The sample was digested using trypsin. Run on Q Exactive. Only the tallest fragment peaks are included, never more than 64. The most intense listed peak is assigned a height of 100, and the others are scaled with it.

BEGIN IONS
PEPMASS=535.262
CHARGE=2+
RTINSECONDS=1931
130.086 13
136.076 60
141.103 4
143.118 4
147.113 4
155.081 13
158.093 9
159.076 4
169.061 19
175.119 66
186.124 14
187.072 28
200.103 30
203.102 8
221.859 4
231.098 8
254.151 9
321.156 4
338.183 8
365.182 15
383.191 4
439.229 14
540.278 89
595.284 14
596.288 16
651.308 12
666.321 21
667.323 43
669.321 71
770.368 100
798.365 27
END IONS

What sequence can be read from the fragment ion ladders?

The precursor appears at m/z 535.262 with charge 2+; its neutral mass is 1068.509 Da.

y series from the C-terminal end, starting value H2O + H+ (19.018):
y1 175.119: +156.101 = R
y2 338.183: +163.064 = Y
y3 439.229: +101.046 = T
y4 540.278: +101.049 = T
y5 669.321: +129.043 = E
y6 770.368: +101.047 = T
From the last y ion to the intact peptide (MH+): 299.15 = possibly L/I + W (order not shown)

From these steps alone: {299.15}TETTYR.

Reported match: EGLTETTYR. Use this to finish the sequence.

299.15: EGL, 299.148 by calculation
Calculated mass 1068.509 Da; observed 1068.509 Da.

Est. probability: 0.99
Peak identities:
136.076  imm. Y
158.093  y1-NH3
159.076  a2
169.061  b2-H2O
175.119  y1
187.072  b2
203.102  int(TT)
231.098  int(TE)
321.156  y2-NH3
338.183  y2
383.191  b4-H2O
439.229  y3
540.278  y4
651.308  y5-H2O
669.321  y5
770.368  y6